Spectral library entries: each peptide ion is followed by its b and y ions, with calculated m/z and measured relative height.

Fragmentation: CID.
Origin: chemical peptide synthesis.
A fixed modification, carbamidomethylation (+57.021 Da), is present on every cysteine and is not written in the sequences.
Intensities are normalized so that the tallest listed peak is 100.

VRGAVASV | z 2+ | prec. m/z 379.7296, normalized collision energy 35
mz = 659.383, ab = 3, label = y(7)
mz = 641.373, ab = 100, label = b(7)
mz = 554.341, ab = 84, label = b(6)
mz = 503.282, ab = 3, label = y(6)
mz = 483.304, ab = 35, label = b(5)
mz = 384.235, ab = 1, label = b(4)
mz = 330.195, ab = 6, label = y(7)(2+)
mz = 321.190, ab = 39, label = b(7)(2+)
mz = 313.198, ab = 2, label = b(3)
mz = 277.674, ab = 2, label = b(6)(2+)
mz = 276.155, ab = 20, label = y(3)
mz = 256.177, ab = 3, label = b(2)
mz = 205.118, ab = 54, label = y(2)
mz = 118.086, ab = 20, label = y(1)

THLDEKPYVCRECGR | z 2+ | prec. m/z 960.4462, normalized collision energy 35
mz = 1745.773, ab = 2, label = b(14)
mz = 1568.694, ab = 2, label = y(12)
mz = 1528.721, ab = 9, label = b(12)
mz = 1453.667, ab = 6, label = y(11)
mz = 1324.625, ab = 10, label = y(10)
mz = 1196.530, ab = 10, label = y(9)
mz = 1083.547, ab = 2, label = b(9)
mz = 936.414, ab = 2, label = y(7)
mz = 909.922, ab = 6, label = y(14)(2+)
mz = 873.390, ab = 2, label = b(14)(2+)
mz = 841.393, ab = 10, label = y(13)(2+)
mz = 837.345, ab = 4, label = y(6)
mz = 821.415, ab = 3, label = b(7)
mz = 784.851, ab = 6, label = y(12)(2+)
mz = 764.864, ab = 2, label = b(12)(2+)
mz = 727.337, ab = 100, label = y(11)(2+)
mz = 724.362, ab = 7, label = b(6)
mz = 677.315, ab = 2, label = y(5)
mz = 662.816, ab = 25, label = y(10)(2+)
mz = 598.769, ab = 6, label = y(9)(2+)
mz = 596.267, ab = 15, label = b(5)
mz = 550.242, ab = 2, label = y(8)(2+)
mz = 521.214, ab = 4, label = y(4)
mz = 468.711, ab = 4, label = y(7)(2+)
mz = 467.225, ab = 12, label = b(4)
mz = 392.171, ab = 8, label = y(3)
mz = 352.198, ab = 5, label = b(3)

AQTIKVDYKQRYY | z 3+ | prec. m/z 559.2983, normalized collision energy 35
mz = 920.462, ab = 2, label = y(6)
mz = 919.488, ab = 1, label = b(8)
mz = 757.399, ab = 20, label = y(5)
mz = 756.425, ab = 44, label = b(7)
mz = 747.907, ab = 2, label = b(12)(2+)
mz = 738.896, ab = 81, label = y(11)(2+)
mz = 688.372, ab = 14, label = y(10)(2+)
mz = 666.375, ab = 1, label = b(11)(2+)
mz = 641.398, ab = 2, label = b(6)
mz = 631.830, ab = 6, label = y(9)(2+)
mz = 629.304, ab = 14, label = y(4)
mz = 567.783, ab = 1, label = y(8)(2+)
mz = 542.330, ab = 19, label = b(5)
mz = 524.295, ab = 8, label = b(9)(2+)
mz = 518.248, ab = 2, label = y(7)(2+)
mz = 501.246, ab = 3, label = y(3)
mz = 460.735, ab = 100, label = y(6)(2+)
mz = 414.235, ab = 1, label = b(4)
mz = 379.203, ab = 5, label = y(5)(2+)
mz = 301.151, ab = 1, label = b(3)
mz = 200.103, ab = 3, label = b(2)

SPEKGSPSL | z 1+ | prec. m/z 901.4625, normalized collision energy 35
mz = 814.430, ab = 4, label = y(8)
mz = 770.368, ab = 17, label = b(8)
mz = 717.378, ab = 23, label = y(7)
mz = 683.336, ab = 6, label = b(7)
mz = 588.335, ab = 53, label = y(6)
mz = 586.283, ab = 100, label = b(6)
mz = 499.251, ab = 16, label = b(5)
mz = 442.230, ab = 24, label = b(4)
mz = 403.219, ab = 2, label = y(4)
mz = 316.187, ab = 4, label = y(3)
mz = 314.135, ab = 11, label = b(3)